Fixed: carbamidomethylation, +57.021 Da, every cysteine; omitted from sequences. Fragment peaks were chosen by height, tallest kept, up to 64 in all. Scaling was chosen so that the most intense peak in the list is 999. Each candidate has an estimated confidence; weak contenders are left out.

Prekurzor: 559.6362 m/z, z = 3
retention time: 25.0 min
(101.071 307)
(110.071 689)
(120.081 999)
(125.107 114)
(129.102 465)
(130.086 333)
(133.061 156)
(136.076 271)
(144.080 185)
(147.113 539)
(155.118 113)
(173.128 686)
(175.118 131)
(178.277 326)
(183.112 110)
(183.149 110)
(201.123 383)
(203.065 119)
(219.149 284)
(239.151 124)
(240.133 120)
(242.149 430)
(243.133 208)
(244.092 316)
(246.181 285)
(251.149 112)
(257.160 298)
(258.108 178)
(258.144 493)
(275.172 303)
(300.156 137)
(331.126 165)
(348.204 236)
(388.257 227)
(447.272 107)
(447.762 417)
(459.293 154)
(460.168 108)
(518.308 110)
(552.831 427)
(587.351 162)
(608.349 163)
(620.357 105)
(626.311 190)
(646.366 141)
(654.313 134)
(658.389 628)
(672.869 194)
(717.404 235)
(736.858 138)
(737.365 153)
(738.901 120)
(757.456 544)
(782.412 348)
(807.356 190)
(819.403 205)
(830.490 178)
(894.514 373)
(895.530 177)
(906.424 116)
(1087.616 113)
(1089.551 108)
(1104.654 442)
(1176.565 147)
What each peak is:
y1 +K: 147.113
y2 +Q: 275.172
y3 +L: 388.257
y4 +A: 459.293
y5 +Q: 587.351
y6 +A: 658.389
y7 +V: 757.456
y8 +H: 894.514
y8++: 447.762
y10 +PL: 1104.654
y10++: 552.831
y13++ +DQE: 738.901
y14++ +S: 782.412
b2 +LS: 201.123
y1-H2O: 129.102
y1-NH3: 130.086
y2-H2O: 257.160
y2-NH3: 258.144
y10-NH3: 1087.616
y11-H2O++: 608.349
y12-NH3++: 672.869
b2-H2O: 183.112
a2: 173.128
internal-SD: 203.065
internal-LQ: 242.149
internal-DQ: 244.092
internal-LH: 251.149
internal-QE: 258.108
internal-SDQ: 331.126
internal-PLH: 348.204
internal-PLHV: 447.272
internal-SDQE: 460.168
internal-PLHVA: 518.308
internal-PLHVAQ: 646.366
imm Q: 101.071
imm H: 110.071
Plausible peptides:
- LSDQEPLHVAQALQK, 0.99
Chemical formula: C73H121N21O24; Calculated monoisotopic mass: 1675.8893 Da; Share of listed intensity explained: 66%; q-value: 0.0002; Protein match: Plasminogen activator inhibitor 1 (SERPINE1, P05121); Position in protein: 332-346; Organism: Homo sapiens; Neutral mass: 1675.887 Da; Specificity: one end was not made by the enzyme; Residues the ladder does not order: D3-E5, P6-L7

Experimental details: The specimen is from Homo sapiens. The sample: material: conditioned medium; strain: follower subpopulation. The protein sample was treated with trypsin for digestion. Acquired on Thermo Orbitrap Fusion Lumos Tribrid with HCD.